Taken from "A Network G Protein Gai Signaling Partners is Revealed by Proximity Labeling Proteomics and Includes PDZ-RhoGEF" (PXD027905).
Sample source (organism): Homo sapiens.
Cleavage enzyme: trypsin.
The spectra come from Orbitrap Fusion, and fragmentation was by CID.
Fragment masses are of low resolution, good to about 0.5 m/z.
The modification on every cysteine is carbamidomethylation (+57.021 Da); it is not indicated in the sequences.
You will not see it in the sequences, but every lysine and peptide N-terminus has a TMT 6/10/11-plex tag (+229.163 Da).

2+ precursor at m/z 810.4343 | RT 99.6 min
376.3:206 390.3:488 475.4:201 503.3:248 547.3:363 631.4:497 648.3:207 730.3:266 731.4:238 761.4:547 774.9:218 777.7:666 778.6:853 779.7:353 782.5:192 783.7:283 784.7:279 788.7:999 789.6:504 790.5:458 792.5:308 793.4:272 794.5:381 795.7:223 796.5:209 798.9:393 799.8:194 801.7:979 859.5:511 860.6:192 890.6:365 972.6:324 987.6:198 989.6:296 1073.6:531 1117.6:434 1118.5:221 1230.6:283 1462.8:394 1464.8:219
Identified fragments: b1 (390.3), a2 (475.4), b2 (503.3), y5 (547.3), b3 (631.4), y6 (648.3), b4 (730.3), y7 (761.4), parent-H2O²⁺ (801.7), b5 (859.5), b5 isotope (860.6), y8 (890.6), b6 (972.6), y9 (989.6), b7 (1073.6), y10 (1117.6), y10 isotope (1118.5), y11 (1230.6)
Likeliest peptide: CIQVEITPTSSR
Est. probability: 99%
Next best: none close
Chemical formula: C65[13C]4H119N18[15N]O23S
Bond coverage: 7 of 11
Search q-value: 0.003
Protein match: Hyccin (HYCC1, Q9BYI3)
Residues: 300-311
Protein's organism: Homo sapiens
Measured neutral mass: 1618.854 Da
Residues whose order the peaks leave open: P8-R12